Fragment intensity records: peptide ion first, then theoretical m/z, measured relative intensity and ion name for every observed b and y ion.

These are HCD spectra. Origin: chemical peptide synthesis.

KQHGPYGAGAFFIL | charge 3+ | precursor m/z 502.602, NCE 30
132.102 360 y1
245.186 140 y2
394.220 20 b3
420.212 20 b8 2+
448.722 30 b9 2+
451.241 10 b4
484.241 390 b10 2+
557.775 999 b11 2+
631.309 939 b12 2+
687.851 120 b13 2+
711.357 20 b6
768.379 10 b7
839.416 20 b8
896.437 10 b9
967.474 90 b10
1114.543 140 b11
1261.611 40 b12

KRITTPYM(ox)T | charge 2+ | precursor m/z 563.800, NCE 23
120.066 20 y1
267.101 210 y2
285.203 10 b2
398.287 10 b3
430.164 10 y3
430.753 90 b7 2+
499.335 30 b4
504.271 999 b8 2+
527.217 270 y4
600.383 200 b5
628.265 30 y5
697.436 10 b6
842.396 10 y7
860.499 230 b7
998.498 20 y8
1007.534 10 b8

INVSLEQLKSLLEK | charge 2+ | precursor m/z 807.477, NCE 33
147.113 170 y1
228.134 999 b2
276.155 170 y2
327.203 180 b3
389.239 110 y3
414.235 100 b4
502.324 60 y4
527.319 30 b5
544.322 20 y9 2+
589.356 230 y5
600.864 50 y10 2+
644.380 210 y11 2+
656.361 30 b6
693.914 260 y12 2+
717.451 200 y6
750.935 200 y13 2+
784.420 60 b7
830.535 160 y7
897.504 50 b8
958.593 150 y8
1087.636 320 y9
1112.631 60 b10
1200.720 170 y10
1225.715 40 b11
1287.752 390 y11
1338.799 20 b12
1386.820 130 y12
1467.842 20 b13
1500.863 20 y13

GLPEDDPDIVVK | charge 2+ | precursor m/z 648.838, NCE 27
147.113 20 y1
171.113 10 b2
246.181 20 y2
345.250 10 y3
458.334 20 y4
563.785 999 y10 2+
670.413 60 y6
785.440 20 y7
900.467 70 y8
1029.510 40 y9
1126.563 50 y10

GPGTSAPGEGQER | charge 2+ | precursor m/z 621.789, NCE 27
155.081 50 b2
175.119 20 y1
212.103 40 b3
313.151 130 b4
386.683 30 y7 2+
400.183 50 b5
422.201 10 y8 2+
471.220 190 b6
489.242 50 y4
593.278 70 y12 2+
618.284 10 y5
675.306 40 y6
754.337 20 b9
772.358 999 y7
843.396 210 y8
930.428 290 y9
1031.475 40 y10
1088.497 80 y11

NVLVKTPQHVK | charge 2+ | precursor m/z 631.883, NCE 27
147.113 371 y1
214.119 845 b2
246.181 141 y2
327.203 999 b3
328.211 128 b6 2+
383.240 102 y3
419.251 102 y7 2+
426.271 346 b4
468.785 90 y8 2+
509.296 410 b9 2+
525.327 897 y9 2+
554.366 38 b5
558.830 333 b10 2+
574.861 77 y10 2+
608.352 448 y5
655.414 166 b6
709.399 563 y6
837.494 935 y7
880.525 102 b8
936.562 768 y8
1017.584 141 b9
1049.647 525 y9

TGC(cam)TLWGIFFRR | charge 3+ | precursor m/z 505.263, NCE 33
159.076 250 b2
175.119 220 y1
319.107 120 b3
331.220 30 y2
398.235 180 y6 2+
491.275 549 y7 2+
547.817 559 y8 2+
598.340 999 y9 2+
625.357 40 y4
670.334 40 b11 2+
678.356 829 y10 2+
706.866 859 y11 2+
795.462 60 y6
981.542 40 y7

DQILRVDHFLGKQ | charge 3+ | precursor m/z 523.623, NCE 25
147.076 571 y1
244.093 571 b2
332.193 214 y3
357.177 71 b3
365.206 357 y6 2+
445.277 357 y4
489.262 642 b8 2+
550.304 143 y9 2+
562.796 357 b9 2+
592.345 214 y5
606.846 428 y10 2+
619.338 214 b10 2+
647.849 143 b11 2+
663.388 999 y11 2+
711.896 856 b12 2+
729.404 71 y6
840.457 285 b7
977.516 71 b8

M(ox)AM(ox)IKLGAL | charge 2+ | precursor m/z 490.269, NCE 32
132.102 999 y1
203.139 360 y2
219.080 629 b2
260.160 90 y3
366.115 569 b3
373.245 140 y4
381.233 100 y7 2+
416.752 230 y8 2+
424.722 40 b8 2+
479.199 190 b4
501.340 809 y5
607.294 40 b5
614.424 709 y6
720.378 70 b6
761.459 529 y7
777.400 110 b7
832.496 220 y8
848.437 140 b8

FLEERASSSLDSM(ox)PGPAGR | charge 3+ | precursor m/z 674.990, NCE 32
175.119 50 y1
200.619 30 y4 2+
232.140 20 y2
261.160 60 b2
277.656 150 y6 2+
303.178 20 y3
351.174 20 y7 2+
400.230 110 y4
457.252 100 y5
554.305 999 y6
618.299 40 b11 2+
639.293 10 y13 2+
661.815 20 b12 2+
675.346 240 b5
701.340 40 y7
746.383 20 b6
788.372 50 y8
817.384 10 y16 2+
833.415 40 b7
881.905 50 y17 2+
903.399 50 y9
920.447 20 b8
938.447 20 y18 2+
1007.479 100 b9
1016.483 10 y10
1120.563 60 b10
1235.590 110 b11
1322.622 40 b12
1469.658 20 b13

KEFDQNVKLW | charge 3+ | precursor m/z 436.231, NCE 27
205.097 999 y1
258.145 92 b2
260.624 31 b4 2+
273.176 51 y4 2+
318.181 418 y2
381.674 41 b6 2+
405.213 285 b3
446.276 795 y3
520.240 765 b4
545.345 387 y4
551.798 122 b9 2+
648.299 255 b5
762.342 204 b6
861.410 122 b7
989.505 61 b8

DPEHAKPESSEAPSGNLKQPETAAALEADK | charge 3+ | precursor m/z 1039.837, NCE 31
147.113 130 y1
262.140 140 y2
333.177 220 y3
462.219 140 y4
479.188 220 b4
550.226 380 b5
575.304 160 y5
639.784 70 b12 2+
646.341 200 y6
678.321 210 b6
686.359 60 y13 2+
688.310 40 b13 2+
717.378 120 y7
760.337 70 b15 2+
788.415 70 y8
817.358 120 b16 2+
873.900 80 b17 2+
889.463 150 y9
904.416 60 b8
920.476 200 y18 2+
955.995 80 y19 2+
1018.505 40 y10
1115.558 999 y11
1207.523 80 b11
1220.596 440 y24 2+
1243.616 180 y12
1272.104 80 b25 2+
1278.560 190 b12
1284.643 140 y25 2+
1320.162 100 y26 2+
1371.711 140 y13